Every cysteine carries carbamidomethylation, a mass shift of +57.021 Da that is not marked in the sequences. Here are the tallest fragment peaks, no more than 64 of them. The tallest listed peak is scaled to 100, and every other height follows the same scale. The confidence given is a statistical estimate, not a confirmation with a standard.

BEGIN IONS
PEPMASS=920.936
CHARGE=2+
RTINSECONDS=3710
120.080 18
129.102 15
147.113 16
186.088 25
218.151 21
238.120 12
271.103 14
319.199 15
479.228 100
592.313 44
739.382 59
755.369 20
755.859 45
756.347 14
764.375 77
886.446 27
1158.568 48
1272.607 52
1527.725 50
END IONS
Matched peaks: y1 +K (147.113) | y2 +A (218.151) | y3 +T (319.199) | y4 +C (479.228) | y5 +I (592.313) | y6 +F (739.382) | y7 +F (886.446) | y10 +GSQ (1158.568) | y11 +N (1272.607) | y14 +PGT (1527.725) | y14^2 (764.375) | b2 +AN (186.088) | y1-H2O (129.102) | y14-H2O^2 (755.369) | y14-NH3^2 (755.859) | imm(F) (120.080)
Candidate sequences:
1. ANAGPGTNGSQFFICTAK (99%)
Theoretical neutral mass: 1839.8574 Da; Explained intensity: 94%; Bond coverage: 11 of 17; Measured neutral mass: 1839.857 Da; Residues whose order the peaks leave open: A1-N2, A3-G4, P5-T7, G9-Q11

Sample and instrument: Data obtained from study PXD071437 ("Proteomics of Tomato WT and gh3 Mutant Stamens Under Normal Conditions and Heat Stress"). The sample originates from Solanum lycopersicum. Sample details: strain: Micro-Tom; material: stamens from 10 mm floral buds. Proteolysis: trypsin. MS instrument: Q Exactive.